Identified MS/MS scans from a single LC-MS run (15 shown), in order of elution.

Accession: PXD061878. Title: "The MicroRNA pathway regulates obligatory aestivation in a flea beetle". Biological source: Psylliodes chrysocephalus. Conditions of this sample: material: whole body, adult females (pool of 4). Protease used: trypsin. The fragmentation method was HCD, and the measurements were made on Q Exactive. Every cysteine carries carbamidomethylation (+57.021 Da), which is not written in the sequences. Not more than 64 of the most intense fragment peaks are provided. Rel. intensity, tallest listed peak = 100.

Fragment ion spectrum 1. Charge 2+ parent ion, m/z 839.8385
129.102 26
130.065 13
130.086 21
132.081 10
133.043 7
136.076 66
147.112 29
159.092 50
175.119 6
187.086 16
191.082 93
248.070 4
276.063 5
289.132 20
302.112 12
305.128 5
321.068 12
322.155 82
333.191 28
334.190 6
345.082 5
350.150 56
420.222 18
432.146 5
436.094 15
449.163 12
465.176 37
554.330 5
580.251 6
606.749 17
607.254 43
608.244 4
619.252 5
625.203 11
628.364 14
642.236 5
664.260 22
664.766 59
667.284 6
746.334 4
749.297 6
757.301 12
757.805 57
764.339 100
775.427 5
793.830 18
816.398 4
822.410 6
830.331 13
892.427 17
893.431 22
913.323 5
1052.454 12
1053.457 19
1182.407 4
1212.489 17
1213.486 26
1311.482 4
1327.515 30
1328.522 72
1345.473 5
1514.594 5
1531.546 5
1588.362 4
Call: YWDCCKPSCSWK selected as M+2 (prob. 99%)
Organism: Psylliodes chrysocephalus
Interpreted peaks:
- y1-H2O, 129.10
- y1-NH3, 130.09
- C(cam) immonium, 133.04
- Y immonium, 136.08
- y1, 147.11
- W immonium, 159.09
- int(SC), 248.07
- int(DC), 276.06
- int(CK), 289.13
- int(WD), 302.11
- int(CC), 321.07
- a2, 322.16
- y2, 333.19
- b2, 350.15
- y3, 420.22
- int(DCC), 436.09
- int(CCK), 449.16
- b3, 465.18
- y4, 580.25
- y9²⁺, 606.75
- y9²⁺ iso1, 607.25
- b4, 625.20
- y10²⁺, 664.26
- y10²⁺ iso1, 664.77
- y5, 667.28
- y6-H2O, 746.33
- y11²⁺, 757.30
- y11²⁺ iso1, 757.81
- y6, 764.34
- y7, 892.43
- y7 iso1, 893.43
- b6, 913.32
- y8, 1052.45
- y8 iso1, 1053.46
- y9, 1212.49
- y9 iso1, 1213.49
- y10, 1327.52
- y10 iso1, 1328.52

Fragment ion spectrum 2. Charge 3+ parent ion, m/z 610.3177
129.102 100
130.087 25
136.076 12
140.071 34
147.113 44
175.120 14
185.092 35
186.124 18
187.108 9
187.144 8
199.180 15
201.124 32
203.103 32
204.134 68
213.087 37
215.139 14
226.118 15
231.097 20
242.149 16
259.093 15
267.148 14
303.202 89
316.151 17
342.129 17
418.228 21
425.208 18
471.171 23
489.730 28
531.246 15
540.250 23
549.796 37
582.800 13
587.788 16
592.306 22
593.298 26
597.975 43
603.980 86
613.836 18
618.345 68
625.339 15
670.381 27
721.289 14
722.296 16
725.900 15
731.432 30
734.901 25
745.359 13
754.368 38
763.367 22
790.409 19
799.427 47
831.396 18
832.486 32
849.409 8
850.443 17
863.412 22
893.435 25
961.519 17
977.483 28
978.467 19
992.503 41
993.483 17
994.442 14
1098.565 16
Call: ETEELKHETISLDVGK selected as M+1 (prob. 99%)
Organism: Psylliodes chrysocephalus
Interpreted peaks:
- y1-H2O, 129.10
- y1-NH3, 130.09
- y1, 147.11
- y2-H2O, 186.12
- y2-NH3, 187.11
- int(TI-CO), 187.14
- int(IS), 201.12
- a2, 203.10
- y2, 204.13
- b2-H2O, 213.09
- int(TI), 215.14
- b2, 231.10
- int(EE), 259.09
- y3, 303.20
- int(SLD), 316.15
- b3-H2O, 342.13
- y4, 418.23
- b7-H2O²⁺, 425.21
- b4-H2O, 471.17
- b8-H2O²⁺, 489.73
- b9-H2O²⁺, 540.25
- y10²⁺, 549.80
- precursor-H2O³⁺, 603.98
- y11²⁺, 613.84
- y6, 618.35
- y12²⁺, 670.38
- y13-H2O²⁺, 725.90
- y7, 731.43
- y13²⁺, 734.90
- b13-H2O²⁺, 754.37
- b13²⁺, 763.37
- y14-H2O²⁺, 790.41
- y14²⁺, 799.43
- y8, 832.49
- b7-H2O, 849.41
- y9, 961.52
- b8-H2O, 978.47
- y10, 1098.57

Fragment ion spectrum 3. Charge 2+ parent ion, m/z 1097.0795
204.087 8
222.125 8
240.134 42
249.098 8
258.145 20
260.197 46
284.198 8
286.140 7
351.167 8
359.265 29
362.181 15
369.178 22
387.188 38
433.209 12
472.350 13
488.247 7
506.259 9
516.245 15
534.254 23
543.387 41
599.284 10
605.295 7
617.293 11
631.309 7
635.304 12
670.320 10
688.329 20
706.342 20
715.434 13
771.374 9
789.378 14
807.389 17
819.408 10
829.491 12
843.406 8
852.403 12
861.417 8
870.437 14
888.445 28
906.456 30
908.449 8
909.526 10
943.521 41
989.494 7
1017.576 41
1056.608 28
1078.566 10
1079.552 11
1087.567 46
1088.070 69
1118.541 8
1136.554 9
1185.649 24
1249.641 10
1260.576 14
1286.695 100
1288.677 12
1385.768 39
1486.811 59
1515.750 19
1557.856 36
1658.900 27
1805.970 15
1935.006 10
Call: EKEFTATVTEINNGDALVLK selected as M+1 (prob. 99%)
Organism: Psylliodes chrysocephalus
Interpreted peaks:
- b2-H2O, 240.13
- b2, 258.15
- y2, 260.20
- int(ALV), 284.20
- y3, 359.27
- b3-H2O, 369.18
- b3, 387.19
- y4, 472.35
- a4, 506.26
- b4-H2O, 516.25
- b4, 534.25
- y5, 543.39
- b5-H2O, 617.29
- b5, 635.30
- b6-H2O, 688.33
- b6, 706.34
- y7, 715.43
- b7-H2O, 789.38
- b7, 807.39
- b8-H2O, 888.45
- b8, 906.46
- b17-H2O²⁺, 908.45
- y9, 943.52
- b9-H2O, 989.49
- y10, 1056.61
- precursor-H2O²⁺, 1087.57
- precursor-NH3²⁺, 1088.07
- b10-H2O, 1118.54
- b10, 1136.55
- y11, 1185.65
- b11, 1249.64
- y12, 1286.70
- y13, 1385.77
- y14, 1486.81
- y15, 1557.86
- y16, 1658.90
- y17, 1805.97
- y18, 1935.01

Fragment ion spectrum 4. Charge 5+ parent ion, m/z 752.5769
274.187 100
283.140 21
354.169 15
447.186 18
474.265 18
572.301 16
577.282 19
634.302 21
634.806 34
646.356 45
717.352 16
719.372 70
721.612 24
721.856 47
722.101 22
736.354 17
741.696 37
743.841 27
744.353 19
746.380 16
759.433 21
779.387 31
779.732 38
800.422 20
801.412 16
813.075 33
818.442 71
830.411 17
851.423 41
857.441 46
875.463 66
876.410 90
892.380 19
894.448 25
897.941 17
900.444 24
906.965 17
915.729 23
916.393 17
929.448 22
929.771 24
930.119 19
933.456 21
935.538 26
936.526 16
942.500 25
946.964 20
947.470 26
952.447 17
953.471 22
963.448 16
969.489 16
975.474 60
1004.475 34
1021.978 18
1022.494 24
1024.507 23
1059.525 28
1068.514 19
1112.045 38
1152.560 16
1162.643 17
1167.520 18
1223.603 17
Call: KLQSDFVGPSFDTISSVGPHGAIIHYQPSDSTDVR selected as M+1 (prob. 99%)
Organism: Psylliodes chrysocephalus
Interpreted peaks:
- y2, 274.19
- int(PSFD), 447.19
- b5, 572.30
- b6, 719.37
- y21³⁺, 741.70
- y22³⁺, 779.39
- b7-H2O, 800.42
- y14²⁺, 801.41
- y23³⁺, 813.08
- b7, 818.44
- y24³⁺, 851.42
- b8-H2O, 857.44
- b8, 875.46
- y8, 876.41
- y25³⁺, 900.44
- y26³⁺, 929.45
- b18²⁺, 933.46
- y17²⁺, 946.96
- y17²⁺ iso1, 947.47
- y18²⁺, 975.47
- y9, 1004.48
- y20-H2O²⁺, 1059.53
- y20²⁺, 1068.51
- y21²⁺, 1112.05
- y10, 1167.52

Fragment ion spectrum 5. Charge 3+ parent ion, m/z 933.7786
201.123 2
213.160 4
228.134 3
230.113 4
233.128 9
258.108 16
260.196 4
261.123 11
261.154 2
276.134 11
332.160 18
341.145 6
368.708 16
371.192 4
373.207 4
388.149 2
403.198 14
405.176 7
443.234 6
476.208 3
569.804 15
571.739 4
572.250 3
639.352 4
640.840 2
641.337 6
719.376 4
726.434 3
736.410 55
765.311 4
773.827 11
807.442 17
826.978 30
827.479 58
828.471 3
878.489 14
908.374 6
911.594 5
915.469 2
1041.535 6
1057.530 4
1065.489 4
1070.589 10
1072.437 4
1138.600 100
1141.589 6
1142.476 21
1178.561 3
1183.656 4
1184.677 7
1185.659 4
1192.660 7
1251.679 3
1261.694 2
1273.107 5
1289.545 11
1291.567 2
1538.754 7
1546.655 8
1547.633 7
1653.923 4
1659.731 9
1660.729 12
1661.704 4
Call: KSENGNDYYAFQEIPYAAPPVGPNR selected as M+2 (prob. 99%)
Interpreted peaks:
- b4²⁺, 230.11
- int(PY-CO), 233.13
- int(QE), 258.11
- int(PY), 261.12
- int(FQ), 276.13
- int(PYA), 332.16
- y7²⁺, 368.71
- int(QEI), 371.19
- int(SENG), 388.15
- int(PYAA), 403.20
- int(FQE), 405.18
- y4, 443.23
- y11²⁺, 569.80
- b10²⁺, 571.74
- y6, 639.35
- y7-NH3, 719.38
- y7, 736.41
- b13-NH3²⁺, 765.31
- b13²⁺, 773.83
- y8, 807.44
- y9, 878.49
- b8, 908.37
- y10, 1041.54
- y11, 1138.60
- b10, 1142.48
- y12, 1251.68
- b11, 1289.55
- b13, 1546.66
- b14, 1659.73
- b14 iso1, 1660.73

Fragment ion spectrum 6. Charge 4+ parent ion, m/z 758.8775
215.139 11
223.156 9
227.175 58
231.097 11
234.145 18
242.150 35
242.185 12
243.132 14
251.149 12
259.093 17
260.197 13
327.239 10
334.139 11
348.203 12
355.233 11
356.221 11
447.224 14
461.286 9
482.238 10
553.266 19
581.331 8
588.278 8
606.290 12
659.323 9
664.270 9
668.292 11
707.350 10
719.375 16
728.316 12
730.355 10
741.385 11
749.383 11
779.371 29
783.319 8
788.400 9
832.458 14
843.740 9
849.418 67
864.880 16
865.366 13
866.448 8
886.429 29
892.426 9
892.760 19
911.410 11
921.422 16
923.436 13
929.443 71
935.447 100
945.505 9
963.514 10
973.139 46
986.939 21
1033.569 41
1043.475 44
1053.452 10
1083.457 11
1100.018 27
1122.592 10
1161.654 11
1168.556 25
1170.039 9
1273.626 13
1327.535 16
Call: IIEEPIHILMICIKDEGDKDDSTMSK selected as M+2 (prob. 99%)
Organism: Psylliodes chrysocephalus
Interpreted peaks:
- int(IE-CO), 215.14
- int(IH-CO), 223.16
- b2, 227.18
- int(EE-CO), 231.10
- y2, 234.15
- int(IK), 242.19
- int(IE), 243.13
- int(IH), 251.15
- int(EE), 259.09
- int(PIH), 348.20
- b3, 356.22
- int(PIHI), 461.29
- y5, 553.27
- y12²⁺, 664.27
- y6, 668.29
- y13²⁺, 728.32
- y20³⁺, 779.37
- y7, 783.32
- b20³⁺, 788.40
- b7, 832.46
- y22³⁺, 849.42
- y15²⁺, 864.88
- y23³⁺, 892.43
- y23³⁺ iso1, 892.76
- y8, 911.41
- y16²⁺, 921.42
- y24³⁺, 935.45
- y25³⁺, 973.14
- y17²⁺, 986.94
- y18²⁺, 1043.48
- y10, 1083.46
- y19²⁺, 1100.02
- y20²⁺, 1168.56
- y22²⁺, 1273.63
- y12, 1327.54

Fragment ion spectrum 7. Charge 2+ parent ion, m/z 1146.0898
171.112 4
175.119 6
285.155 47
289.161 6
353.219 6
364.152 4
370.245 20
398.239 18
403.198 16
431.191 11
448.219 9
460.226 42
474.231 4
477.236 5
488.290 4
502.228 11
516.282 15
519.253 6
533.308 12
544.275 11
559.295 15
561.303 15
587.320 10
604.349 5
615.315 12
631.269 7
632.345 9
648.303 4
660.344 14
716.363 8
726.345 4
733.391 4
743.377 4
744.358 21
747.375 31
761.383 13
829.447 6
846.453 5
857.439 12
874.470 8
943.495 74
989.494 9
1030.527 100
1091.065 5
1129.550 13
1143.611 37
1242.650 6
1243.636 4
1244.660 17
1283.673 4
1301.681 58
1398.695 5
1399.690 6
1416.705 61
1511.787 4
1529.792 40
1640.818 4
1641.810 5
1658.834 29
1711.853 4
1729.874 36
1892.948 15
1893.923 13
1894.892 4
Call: LGNLYAELDGTISPVSTVGNNR selected as M+1 (prob. 99%)
Organism: Psylliodes chrysocephalus
Interpreted peaks:
- b2, 171.11
- y1, 175.12
- b3, 285.16
- y2, 289.16
- int(YAE), 364.15
- a4, 370.25
- b4, 398.24
- int(GNLY), 448.22
- y4, 460.23
- int(LYAE), 477.24
- a5, 533.31
- b5-NH3, 544.28
- y5, 559.30
- b5, 561.30
- a6, 604.35
- b6-NH3, 615.32
- b6, 632.35
- y6, 660.34
- a7, 733.39
- b7-H2O, 743.38
- b7-NH3, 744.36
- y7, 747.38
- b7, 761.38
- b8-NH3, 857.44
- b8, 874.47
- y9, 943.50
- b9, 989.49
- y10, 1030.53
- b11-H2O, 1129.55
- y11, 1143.61
- y12, 1244.66
- y13-H2O, 1283.67
- y13, 1301.68
- y14-H2O, 1398.70
- y14-NH3, 1399.69
- y14, 1416.71
- y15-H2O, 1511.79
- y15, 1529.79
- y16-H2O, 1640.82
- y16-NH3, 1641.81
- y16, 1658.83
- y17-H2O, 1711.85
- y17, 1729.87
- y18, 1892.95

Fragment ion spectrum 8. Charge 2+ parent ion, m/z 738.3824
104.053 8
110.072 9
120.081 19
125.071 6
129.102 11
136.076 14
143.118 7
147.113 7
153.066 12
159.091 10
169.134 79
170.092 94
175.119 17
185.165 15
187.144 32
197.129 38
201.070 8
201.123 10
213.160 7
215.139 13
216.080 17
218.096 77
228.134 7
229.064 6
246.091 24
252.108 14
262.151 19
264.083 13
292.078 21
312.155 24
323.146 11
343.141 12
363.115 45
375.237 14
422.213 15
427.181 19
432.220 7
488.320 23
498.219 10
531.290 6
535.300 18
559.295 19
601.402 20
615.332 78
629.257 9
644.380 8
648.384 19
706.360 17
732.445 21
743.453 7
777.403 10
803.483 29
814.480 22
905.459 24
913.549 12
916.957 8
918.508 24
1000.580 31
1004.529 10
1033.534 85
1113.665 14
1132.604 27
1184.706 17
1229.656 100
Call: NMPVDDAMILISR selected as M+1 (prob. 90%)
Organism: Psylliodes chrysocephalus
Interpreted peaks:
- M immonium, 104.05
- int(PV-CO), 169.13
- y1, 175.12
- int(PV), 197.13
- int(IS), 201.12
- a2, 218.10
- b2-NH3, 229.06
- b2, 246.09
- y2, 262.15
- int(PVD), 312.16
- b3, 343.14
- y3, 375.24
- int(PVDD), 427.18
- y4, 488.32
- int(PVDDA), 498.22
- y5, 601.40
- y11²⁺, 615.33
- int(PVDDAM), 629.26
- y6, 732.45
- y7, 803.48
- y8, 918.51
- y9, 1033.53
- y10, 1132.60
- y11, 1229.66

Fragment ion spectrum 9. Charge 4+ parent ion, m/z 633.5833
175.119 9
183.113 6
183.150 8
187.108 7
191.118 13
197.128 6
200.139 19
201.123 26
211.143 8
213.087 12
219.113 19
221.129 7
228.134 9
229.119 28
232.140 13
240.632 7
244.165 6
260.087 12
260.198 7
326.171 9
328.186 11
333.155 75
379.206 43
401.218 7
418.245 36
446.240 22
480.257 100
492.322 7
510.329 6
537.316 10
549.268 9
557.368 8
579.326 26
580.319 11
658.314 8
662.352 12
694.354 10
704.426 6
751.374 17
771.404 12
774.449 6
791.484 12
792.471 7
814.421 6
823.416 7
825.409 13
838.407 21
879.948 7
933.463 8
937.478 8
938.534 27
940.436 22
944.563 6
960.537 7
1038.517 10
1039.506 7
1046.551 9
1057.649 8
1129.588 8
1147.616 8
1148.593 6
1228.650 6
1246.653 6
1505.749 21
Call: FANIPDILELDHLTVSGDVTFGR selected as M+2 (prob. 99%)
Organism: Psylliodes chrysocephalus
Interpreted peaks:
- y1, 175.12
- int(TV-H2O), 183.11
- int(IP-CO), 183.15
- int(VS), 187.11
- a2, 191.12
- int(NI-CO), 200.14
- int(TV), 201.12
- int(IP), 211.14
- int(PD), 213.09
- b2, 219.11
- int(NI), 228.13
- int(DI), 229.12
- y2, 232.14
- y4²⁺, 240.63
- int(SGD), 260.09
- int(IPD), 326.17
- b3, 333.16
- y3, 379.21
- a4, 418.25
- b4, 446.24
- y4, 480.26
- y5, 579.33
- b6, 658.31
- y6, 694.35
- y7, 751.37
- b7, 771.40
- y15²⁺, 823.42
- y8, 838.41
- y16²⁺, 879.95
- y9, 937.48
- y10, 1038.52

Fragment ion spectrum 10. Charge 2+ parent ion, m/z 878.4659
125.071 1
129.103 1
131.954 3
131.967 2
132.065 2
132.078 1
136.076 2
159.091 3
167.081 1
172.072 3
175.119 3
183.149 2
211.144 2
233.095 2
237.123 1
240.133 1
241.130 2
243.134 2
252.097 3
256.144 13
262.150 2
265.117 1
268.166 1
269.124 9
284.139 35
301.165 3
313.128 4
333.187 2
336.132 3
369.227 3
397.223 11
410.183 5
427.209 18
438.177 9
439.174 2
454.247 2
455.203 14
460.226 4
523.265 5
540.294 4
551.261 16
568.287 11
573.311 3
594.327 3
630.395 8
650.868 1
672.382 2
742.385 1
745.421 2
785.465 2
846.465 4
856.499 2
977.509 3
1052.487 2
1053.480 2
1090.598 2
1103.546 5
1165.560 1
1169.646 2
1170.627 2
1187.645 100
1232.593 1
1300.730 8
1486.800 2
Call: GNPWIPLMTDALISAR selected as M+1 (prob. 98%)
Organism: Psylliodes chrysocephalus
Interpreted peaks:
- W immonium, 159.09
- b2, 172.07
- y1, 175.12
- int(IP-CO), 183.15
- int(IP), 211.14
- int(MT), 233.10
- a3, 241.13
- b3-NH3, 252.10
- int(PW-CO), 256.14
- b3, 269.12
- int(PW), 284.14
- y3, 333.19
- int(PWI), 397.22
- a4, 427.21
- b4-NH3, 438.18
- b4, 455.20
- a5, 540.29
- b5-NH3, 551.26
- b5, 568.29
- y11²⁺, 594.33
- y6, 630.40
- y12²⁺, 650.87
- y7, 745.42
- y8, 846.47
- y9, 977.51
- y10, 1090.60
- y11-NH3, 1170.63
- y11, 1187.65
- y12, 1300.73
- y13, 1486.80

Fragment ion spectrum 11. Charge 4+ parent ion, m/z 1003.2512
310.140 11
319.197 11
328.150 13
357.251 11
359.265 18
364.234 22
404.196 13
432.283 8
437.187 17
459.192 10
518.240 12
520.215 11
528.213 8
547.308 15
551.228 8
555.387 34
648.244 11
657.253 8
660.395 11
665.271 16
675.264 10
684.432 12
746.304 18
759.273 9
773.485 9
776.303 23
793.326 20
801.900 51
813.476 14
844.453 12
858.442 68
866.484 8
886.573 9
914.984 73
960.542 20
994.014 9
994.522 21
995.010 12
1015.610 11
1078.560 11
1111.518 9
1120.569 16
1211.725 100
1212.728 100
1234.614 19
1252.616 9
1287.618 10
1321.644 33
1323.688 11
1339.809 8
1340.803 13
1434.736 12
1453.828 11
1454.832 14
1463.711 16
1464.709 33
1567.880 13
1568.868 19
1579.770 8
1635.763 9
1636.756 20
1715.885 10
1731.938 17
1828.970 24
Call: IHLPSLHIFGENDEIIPTEMSEALSNCFEEPVIVK selected as M+2 (prob. 90%)
Organism: Psylliodes chrysocephalus
Interpreted peaks:
- int(PTE-H2O), 310.14
- int(PTE), 328.15
- y3, 359.27
- b3, 364.23
- int(PTEM), 459.19
- y5, 555.39
- int(PTEMSE), 675.26
- y6, 684.43
- b14²⁺, 801.90
- y7, 813.48
- b15²⁺, 858.44
- b16²⁺, 914.98
- y8, 960.54
- b19²⁺, 1078.56
- y9, 1120.57
- y10, 1234.61
- b23²⁺, 1287.62
- y11, 1321.64
- y12, 1434.74
- b15, 1715.89
- b16, 1828.97

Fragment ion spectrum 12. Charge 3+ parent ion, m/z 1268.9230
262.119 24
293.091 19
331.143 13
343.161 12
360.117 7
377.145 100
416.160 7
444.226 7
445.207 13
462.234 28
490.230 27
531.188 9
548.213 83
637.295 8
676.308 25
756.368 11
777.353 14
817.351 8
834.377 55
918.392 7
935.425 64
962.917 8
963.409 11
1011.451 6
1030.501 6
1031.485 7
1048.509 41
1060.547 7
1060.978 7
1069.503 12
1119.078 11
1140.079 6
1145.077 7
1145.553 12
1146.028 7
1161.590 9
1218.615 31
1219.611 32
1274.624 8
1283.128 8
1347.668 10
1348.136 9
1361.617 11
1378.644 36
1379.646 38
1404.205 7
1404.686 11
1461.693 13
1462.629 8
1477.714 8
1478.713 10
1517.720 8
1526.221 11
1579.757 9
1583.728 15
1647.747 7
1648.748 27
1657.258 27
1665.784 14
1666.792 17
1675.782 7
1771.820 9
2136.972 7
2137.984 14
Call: FNDIFDEDLEQ(+0.98)SAREDLVSTVCGLLTGTKPSACN selected as M+2 (prob. 90%)
Organism: Psylliodes chrysocephalus
Interpreted peaks:
- b2, 262.12
- y2, 293.09
- int(CGL), 331.14
- int(NDI), 343.16
- b3-NH3, 360.12
- b3, 377.15
- int(PSAC), 416.16
- int(CGLL), 444.23
- a4, 462.23
- b4, 490.23
- y5-NH3, 531.19
- y5, 548.21
- b5, 637.30
- y6, 676.31
- y7, 777.35
- y8-NH3, 817.35
- y8, 834.38
- y9-NH3, 918.39
- y9, 935.43
- b16²⁺, 963.41
- y10-H2O, 1030.50
- y10-NH3, 1031.49
- y10, 1048.51
- b18-NH3²⁺, 1060.98
- y11, 1161.59
- y12, 1218.62
- y12 iso1, 1219.61
- y24²⁺, 1283.13
- y13-NH3, 1361.62
- y13, 1378.64
- y13 iso1, 1379.65
- y27²⁺, 1461.69
- y14, 1477.71
- y14 iso1, 1478.71
- y28²⁺, 1526.22
- y29²⁺, 1583.73
- y30²⁺, 1657.26
- y16, 1665.78
- y16 iso1, 1666.79

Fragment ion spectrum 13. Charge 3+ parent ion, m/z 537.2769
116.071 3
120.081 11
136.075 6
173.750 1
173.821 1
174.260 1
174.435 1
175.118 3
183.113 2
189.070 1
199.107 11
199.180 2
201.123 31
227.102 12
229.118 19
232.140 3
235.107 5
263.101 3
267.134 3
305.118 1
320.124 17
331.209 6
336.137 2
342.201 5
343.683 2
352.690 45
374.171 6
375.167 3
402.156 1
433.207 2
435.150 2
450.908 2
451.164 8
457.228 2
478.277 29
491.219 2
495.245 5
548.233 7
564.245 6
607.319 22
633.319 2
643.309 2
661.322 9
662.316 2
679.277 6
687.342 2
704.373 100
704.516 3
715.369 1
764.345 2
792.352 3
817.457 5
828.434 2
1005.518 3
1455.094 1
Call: DLIDFGMIPEFVGR selected as M+1 (prob. 99%)
Organism: Psylliodes chrysocephalus
Interpreted peaks:
- F immonium, 120.08
- y1, 175.12
- int(GM), 189.07
- int(PE-CO), 199.11
- a2, 201.12
- int(PE), 227.10
- b2, 229.12
- y2, 232.14
- int(DF-CO), 235.11
- int(DF), 263.10
- int(DFG), 320.12
- y3, 331.21
- int(FGM), 336.14
- b3, 342.20
- y6-H2O²⁺, 343.68
- y6²⁺, 352.69
- int(PEF), 374.17
- int(IDFG), 433.21
- int(DFGM), 451.16
- b4, 457.23
- y4, 478.28
- y5, 607.32
- b6-H2O, 643.31
- b6, 661.32
- y6-NH3, 687.34
- y6, 704.37
- b7, 792.35
- y7, 817.46
- y9, 1005.52

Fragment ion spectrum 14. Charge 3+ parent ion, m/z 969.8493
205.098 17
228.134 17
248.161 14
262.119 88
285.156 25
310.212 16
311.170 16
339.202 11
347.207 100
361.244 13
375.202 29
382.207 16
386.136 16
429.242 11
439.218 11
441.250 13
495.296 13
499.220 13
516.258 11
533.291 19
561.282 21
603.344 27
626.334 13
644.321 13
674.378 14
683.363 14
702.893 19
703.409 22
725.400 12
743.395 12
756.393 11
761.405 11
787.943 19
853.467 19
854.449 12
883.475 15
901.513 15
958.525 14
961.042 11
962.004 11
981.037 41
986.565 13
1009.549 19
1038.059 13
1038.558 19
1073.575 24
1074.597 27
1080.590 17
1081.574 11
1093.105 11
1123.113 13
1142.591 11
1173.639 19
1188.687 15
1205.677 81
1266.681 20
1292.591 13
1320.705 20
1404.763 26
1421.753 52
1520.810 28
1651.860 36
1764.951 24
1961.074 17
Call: FGGIWTVANPVLMVTDPEYIKDVLTK selected as M+1 (prob. 99%)
Organism: Psylliodes chrysocephalus
Interpreted peaks:
- b2, 205.10
- int(GGI), 228.13
- y2, 248.16
- b3, 262.12
- int(VAN), 285.16
- int(PVL), 310.21
- int(NPV), 311.17
- a4, 347.21
- y3, 361.24
- b4, 375.20
- int(VANP), 382.21
- int(PVLM), 441.25
- a5, 533.29
- b5, 561.28
- y10²⁺, 603.34
- b6-H2O, 644.32
- b7-H2O, 743.40
- b7, 761.41
- y17²⁺, 981.04
- y18²⁺, 1038.06
- y18²⁺ iso1, 1038.56
- y19²⁺, 1073.58
- y20²⁺, 1123.11
- b11, 1142.59
- y21²⁺, 1173.64
- y10, 1205.68
- y22²⁺, 1266.68
- y11, 1320.71
- y12, 1421.75
- y13, 1520.81
- y14, 1651.86
- y15, 1764.95
- y17, 1961.07

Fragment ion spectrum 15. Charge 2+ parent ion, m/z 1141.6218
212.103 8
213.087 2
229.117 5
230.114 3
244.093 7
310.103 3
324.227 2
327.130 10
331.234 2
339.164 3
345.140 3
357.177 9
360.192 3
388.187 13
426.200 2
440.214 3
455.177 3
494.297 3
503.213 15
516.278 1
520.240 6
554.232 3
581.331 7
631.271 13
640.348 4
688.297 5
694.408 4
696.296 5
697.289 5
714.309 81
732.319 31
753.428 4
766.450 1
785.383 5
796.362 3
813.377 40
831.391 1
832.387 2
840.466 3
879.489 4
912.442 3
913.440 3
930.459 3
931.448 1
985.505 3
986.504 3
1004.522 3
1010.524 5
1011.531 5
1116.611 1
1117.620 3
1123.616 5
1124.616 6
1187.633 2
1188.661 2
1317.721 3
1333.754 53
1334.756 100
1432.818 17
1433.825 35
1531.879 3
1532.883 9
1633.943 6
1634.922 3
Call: QYLDQTVVPILMNALSYLAK selected as M+2 (prob. 98%)
Organism: Psylliodes chrysocephalus
Interpreted peaks:
- int(PIL), 324.23
- int(DQT-H2O), 327.13
- y3, 331.23
- int(DQT), 345.14
- int(LDQ), 357.18
- b3-NH3, 388.19
- y4, 494.30
- b4-NH3, 503.21
- b4, 520.24
- y5, 581.33
- b5-NH3, 631.27
- int(PILMNA), 640.35
- y6, 694.41
- b6-NH3, 732.32
- y14²⁺, 766.45
- b7-NH3, 831.39
- b7-NH3 iso1, 832.39
- y8, 879.49
- b8-NH3, 930.46
- y9, 1010.52
- y9 iso1, 1011.53
- y10, 1123.62
- y10 iso1, 1124.62
- y12, 1333.75
- y12 iso1, 1334.76
- y13, 1432.82
- y13 iso1, 1433.83
- y14, 1531.88
- y14 iso1, 1532.88